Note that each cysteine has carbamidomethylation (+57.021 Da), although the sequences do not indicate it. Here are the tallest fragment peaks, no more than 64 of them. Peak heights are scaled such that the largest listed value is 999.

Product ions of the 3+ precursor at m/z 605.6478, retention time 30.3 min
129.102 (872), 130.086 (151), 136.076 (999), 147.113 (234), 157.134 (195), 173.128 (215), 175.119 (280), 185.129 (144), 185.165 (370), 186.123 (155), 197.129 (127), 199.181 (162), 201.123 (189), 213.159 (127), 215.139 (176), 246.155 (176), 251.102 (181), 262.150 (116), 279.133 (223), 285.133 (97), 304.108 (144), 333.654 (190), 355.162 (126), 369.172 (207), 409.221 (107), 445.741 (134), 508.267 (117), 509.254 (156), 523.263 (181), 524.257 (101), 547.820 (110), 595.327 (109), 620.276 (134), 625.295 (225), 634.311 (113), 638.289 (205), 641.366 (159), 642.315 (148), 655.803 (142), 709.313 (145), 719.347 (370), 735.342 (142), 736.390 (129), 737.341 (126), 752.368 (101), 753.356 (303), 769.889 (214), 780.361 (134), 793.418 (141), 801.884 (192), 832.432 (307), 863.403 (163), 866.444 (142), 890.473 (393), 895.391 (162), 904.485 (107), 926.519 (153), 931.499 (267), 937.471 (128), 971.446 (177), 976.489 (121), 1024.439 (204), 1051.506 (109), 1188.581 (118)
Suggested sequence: LVPM[+15.9949]AVHNALQAYESR
Probability: 0.99
Modified residues: oxidation on M4; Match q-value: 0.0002; Protein: BRO1 domain-containing protein (pdam_00015525, A0A3M6UFP6); Protein positions: 358-373; Stretches of unproven order: L1-V2, P3-V6, A12-E14
Ion assignments:
* 136.076 = immonium Y
* 175.119 = y1
* 185.165 = a2
* 213.159 = b2
* 262.150 = y2
* 625.295 = y5
* 735.342 = y6-H2O
* 753.356 = y6
* 769.889 = y14-CH4SO(2+)
* 801.884 = y14(2+)
* 866.444 = y7
* 931.499 = b9-H2O
* 937.471 = y8
* 1051.506 = y9
* 1188.581 = y10

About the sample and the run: The origin of the sample is Pocillopora acuta. Conditions of this sample: material: whole larvae (pool of 10); time: stage 4 settler. Digestion was done with trypsin. Run on Q Exactive HF, fragmented with HCD.